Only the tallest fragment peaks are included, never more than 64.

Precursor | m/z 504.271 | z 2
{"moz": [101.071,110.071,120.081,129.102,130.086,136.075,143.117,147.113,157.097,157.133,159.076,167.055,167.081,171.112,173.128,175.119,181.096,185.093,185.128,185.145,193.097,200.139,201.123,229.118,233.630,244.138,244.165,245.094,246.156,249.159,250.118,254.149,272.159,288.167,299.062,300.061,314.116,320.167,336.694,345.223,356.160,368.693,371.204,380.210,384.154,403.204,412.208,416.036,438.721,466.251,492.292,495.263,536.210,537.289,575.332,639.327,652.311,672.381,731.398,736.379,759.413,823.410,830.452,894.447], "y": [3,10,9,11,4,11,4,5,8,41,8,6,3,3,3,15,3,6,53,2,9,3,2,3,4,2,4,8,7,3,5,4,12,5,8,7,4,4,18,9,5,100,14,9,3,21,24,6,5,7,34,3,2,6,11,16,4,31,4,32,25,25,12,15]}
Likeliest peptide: LASPM[Oxidation]FVAR, 0.99
Explained intensity: 78%
Bond coverage: 8 of 8
Precursor neutral mass: 1006.527 Da
Peaks accounted for:
m/z 175.119: y1
m/z 246.156: y2
m/z 345.223: y3
m/z 492.292: y4
m/z 639.327: y5
m/z 320.167: y5 2+
m/z 736.379: y6
m/z 368.693: y6 2+
m/z 823.410: y7
m/z 412.208: y7 2+
m/z 894.447: y8
m/z 185.128: b2
m/z 272.159: b3
m/z 575.332: y5-CH4SO
m/z 288.167: y5-CH4SO 2+
m/z 672.381: y6-CH4SO
m/z 336.694: y6-CH4SO 2+
m/z 759.413: y7-CH4SO
m/z 380.210: y7-CH4SO 2+
m/z 403.204: y7-H2O 2+
m/z 830.452: y8-CH4SO
m/z 438.721: y8-H2O 2+
m/z 254.149: b3-H2O
m/z 157.133: a2
m/z 244.165: a3
m/z 495.263: precursor-H2O 2+
m/z 143.117: internal VA-CO
m/z 157.097: internal SP-CO
m/z 159.076: internal AS
m/z 167.081: internal SP-H2O
m/z 171.112: internal VA
m/z 185.093: internal SP
m/z 245.094: internal PM[Oxidation]
m/z 120.081: Imm-F

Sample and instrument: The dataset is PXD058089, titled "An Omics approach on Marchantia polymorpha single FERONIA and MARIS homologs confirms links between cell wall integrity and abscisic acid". The sample material stems from Marchantia polymorpha. Conditions of this sample: run type: fraction series; material: thallus with rhizoids; pooled conditions: Tak-1, Tak-2, Mpfer-1, Mpmri-1; extract: strong cation exchange fractionation; fraction: SCX fraction 8. Protease for the digest: trypsin. MS/MS on Q Exactive Plus, fragmentation by HCD.